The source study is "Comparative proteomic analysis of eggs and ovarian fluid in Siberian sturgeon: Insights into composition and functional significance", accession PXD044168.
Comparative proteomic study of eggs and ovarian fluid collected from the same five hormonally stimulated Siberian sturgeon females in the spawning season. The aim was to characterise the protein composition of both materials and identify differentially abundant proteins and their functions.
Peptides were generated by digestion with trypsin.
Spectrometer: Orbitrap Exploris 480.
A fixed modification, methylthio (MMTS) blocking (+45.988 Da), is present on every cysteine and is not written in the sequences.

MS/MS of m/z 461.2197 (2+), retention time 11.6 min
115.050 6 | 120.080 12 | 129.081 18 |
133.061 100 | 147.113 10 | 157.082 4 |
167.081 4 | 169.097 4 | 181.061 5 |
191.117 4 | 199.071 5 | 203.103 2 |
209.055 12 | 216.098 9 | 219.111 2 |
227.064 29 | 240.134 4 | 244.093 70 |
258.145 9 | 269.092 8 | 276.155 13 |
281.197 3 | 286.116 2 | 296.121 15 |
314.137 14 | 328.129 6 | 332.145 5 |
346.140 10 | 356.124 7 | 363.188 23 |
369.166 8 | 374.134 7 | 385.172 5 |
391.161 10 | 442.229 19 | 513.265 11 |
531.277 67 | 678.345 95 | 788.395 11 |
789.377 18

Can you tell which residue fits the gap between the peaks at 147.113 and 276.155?
Difference 129.042, in line with glutamate (E) (residue mass 129.043).

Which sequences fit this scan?
DQFAPSEK
P(correct): 0.99
Other candidates: -

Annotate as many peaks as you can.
{"y1": 147.113, "y2": 276.155, "y3": 363.188, "y5": 531.277, "y6": 678.345, "b2": 244.093, "b3": 391.161, "y2-H2O": 258.145, "y4-H2O": 442.229, "y5-H2O": 513.265, "y7-H2O": 788.395, "y7-NH3": 789.377, "b2-NH3": 227.064, "b3-NH3": 374.134, "a2": 216.098, "internal AP": 169.097, "internal FA-CO": 191.117, "internal FA": 219.111, "internal PSE": 314.137, "internal APSE": 385.172, "F immonium": 120.080}

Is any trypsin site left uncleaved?
There are none.

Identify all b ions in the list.
b2 and b3.